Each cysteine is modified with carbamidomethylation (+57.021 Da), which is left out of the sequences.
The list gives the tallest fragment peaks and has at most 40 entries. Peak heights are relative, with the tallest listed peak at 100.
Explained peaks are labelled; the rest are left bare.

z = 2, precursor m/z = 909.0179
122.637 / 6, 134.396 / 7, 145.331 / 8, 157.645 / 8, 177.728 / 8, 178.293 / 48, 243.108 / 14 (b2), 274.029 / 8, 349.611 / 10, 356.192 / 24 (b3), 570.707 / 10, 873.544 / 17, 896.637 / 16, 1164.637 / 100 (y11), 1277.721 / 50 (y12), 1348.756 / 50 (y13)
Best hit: NQLLAIASSVFVASQLR (probable)
Modifications: none | Precursor error: +0.3 ppm | Share of listed intensity explained: 62% | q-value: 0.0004 | Neutral mass: 1816.021 Da | Residues the ladder does not order: N1-Q2, A7-R17

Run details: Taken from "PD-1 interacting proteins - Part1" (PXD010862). The biological source of the sample is Mus musculus. Sample details: material: CD4+ effector T cells; extract: Strep-Tactin affinity purification of PD-1 complexes. The peptides come from proteins digested with trypsin. Mass spectrometer: Orbitrap Fusion Lumos. Processing: isotope clusters collapsed and converted to charge 1; other peaks left as measured.